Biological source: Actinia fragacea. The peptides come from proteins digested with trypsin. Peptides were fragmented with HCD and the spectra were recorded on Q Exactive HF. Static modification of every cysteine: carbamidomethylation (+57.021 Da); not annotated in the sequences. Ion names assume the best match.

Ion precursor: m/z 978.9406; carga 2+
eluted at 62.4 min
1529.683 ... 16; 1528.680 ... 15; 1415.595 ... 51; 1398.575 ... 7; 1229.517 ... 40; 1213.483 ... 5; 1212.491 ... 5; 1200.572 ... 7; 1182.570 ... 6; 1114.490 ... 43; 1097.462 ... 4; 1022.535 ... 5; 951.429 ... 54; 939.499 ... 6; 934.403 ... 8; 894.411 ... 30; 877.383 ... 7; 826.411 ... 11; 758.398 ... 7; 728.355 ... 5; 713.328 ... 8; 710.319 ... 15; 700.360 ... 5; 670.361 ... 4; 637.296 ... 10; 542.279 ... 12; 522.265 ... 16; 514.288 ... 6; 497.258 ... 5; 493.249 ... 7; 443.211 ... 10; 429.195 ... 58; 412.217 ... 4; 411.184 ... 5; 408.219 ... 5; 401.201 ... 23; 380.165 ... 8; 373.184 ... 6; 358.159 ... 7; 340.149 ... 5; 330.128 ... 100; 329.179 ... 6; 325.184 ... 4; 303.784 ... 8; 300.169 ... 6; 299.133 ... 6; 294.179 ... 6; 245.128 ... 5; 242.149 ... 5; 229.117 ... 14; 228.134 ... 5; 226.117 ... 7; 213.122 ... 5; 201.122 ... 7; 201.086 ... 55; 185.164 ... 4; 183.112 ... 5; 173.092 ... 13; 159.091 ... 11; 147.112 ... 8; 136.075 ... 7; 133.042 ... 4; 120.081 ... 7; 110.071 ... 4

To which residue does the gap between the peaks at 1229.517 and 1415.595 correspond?
With a residue mass of 186.079, tryptophan (W) matches the gap of 186.078.

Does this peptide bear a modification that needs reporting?
No.

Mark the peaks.
- y1, 147.11
- y2, 294.18
- y3, 408.22
- y4, 522.27
- y6, 710.32
- y8, 894.41
- y9, 951.43
- y10, 1114.49
- y11, 1229.52
- y12, 1415.60
- y13, 1528.68
- b2, 201.09
- b3, 330.13
- b4, 429.20
- b5, 542.28
- b6, 728.36
- y8-NH3, 877.38
- y9-NH3, 934.40
- y10-NH3, 1097.46
- y11-NH3, 1212.49
- y12-NH3, 1398.58
- b4-H2O, 411.18
- a2, 173.09
- a4, 401.20
- a6, 700.36
- int. EV-CO, 201.12
- int. EV, 229.12
- int. GPSG, 299.13
- int. IW, 300.17
- int. EEV-H2O, 340.15
- int. EEV, 358.16
- immonium F, 120.08
- immonium Y, 136.08
- immonium W, 159.09
- y13 M+1, 1529.68

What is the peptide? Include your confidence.
AEEVIWDYGPSGMNNFK
Confidence in the match: very high
Could also be: none

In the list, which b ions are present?
b2, b3, b4, b5 and b6.

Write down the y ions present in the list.
y1, y2, y3, y4, y6, y8, y9, y10, y11, y12 and y13.

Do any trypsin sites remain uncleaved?
The peptide contains none.